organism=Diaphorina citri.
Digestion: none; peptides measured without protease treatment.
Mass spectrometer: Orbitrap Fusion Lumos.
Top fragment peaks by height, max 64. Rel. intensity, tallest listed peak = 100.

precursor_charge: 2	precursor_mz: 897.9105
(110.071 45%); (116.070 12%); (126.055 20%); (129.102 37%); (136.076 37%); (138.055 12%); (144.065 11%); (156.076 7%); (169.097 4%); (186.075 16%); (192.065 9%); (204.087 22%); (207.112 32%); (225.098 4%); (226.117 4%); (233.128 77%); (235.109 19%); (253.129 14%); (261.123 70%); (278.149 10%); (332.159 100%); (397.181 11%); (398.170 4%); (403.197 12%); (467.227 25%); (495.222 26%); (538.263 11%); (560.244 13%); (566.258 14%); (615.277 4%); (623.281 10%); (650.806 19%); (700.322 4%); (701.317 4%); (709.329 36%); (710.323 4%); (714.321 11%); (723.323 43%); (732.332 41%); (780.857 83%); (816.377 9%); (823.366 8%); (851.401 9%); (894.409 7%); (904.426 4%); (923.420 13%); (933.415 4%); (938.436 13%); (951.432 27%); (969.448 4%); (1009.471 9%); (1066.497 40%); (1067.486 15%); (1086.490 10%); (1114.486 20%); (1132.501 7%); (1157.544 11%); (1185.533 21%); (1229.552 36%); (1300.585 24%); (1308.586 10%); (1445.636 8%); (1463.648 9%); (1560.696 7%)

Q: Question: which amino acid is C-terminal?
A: P (proline).

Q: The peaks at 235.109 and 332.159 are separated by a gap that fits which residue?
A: For a gap of 97.050, the match is proline (P), with residue mass 97.053.

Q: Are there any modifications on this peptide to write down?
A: None to report.

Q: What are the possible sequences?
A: YAPYAYGASKYYGSHP (confidence 99%)

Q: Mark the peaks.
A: y1+ (116.070), y2+ (253.129), y4+ (397.181), y5+ (560.244), y7+ (851.401), y8+ (938.436), y9+ (1009.471), y10+ (1066.497), y11+ (1229.552), y11++ (615.277), y12+ (1300.585), y12++ (650.806), y13+ (1463.648), y13++ (732.332), y14+ (1560.696), y14++ (780.857), y15++ (816.377), b2+ (235.109), b3+ (332.159), b4+ (495.222), b5+ (566.258), y13-H2O+ (1445.636), a2+ (207.112), a4+ (467.227), a5+ (538.263), AP internal (169.097), SH internal (225.098), PY-CO internal (233.128), PY internal (261.123), YAY internal (398.170), APYA internal (403.197), PYAYGA internal (623.281), imm(H) (110.071), imm(Y) (136.076)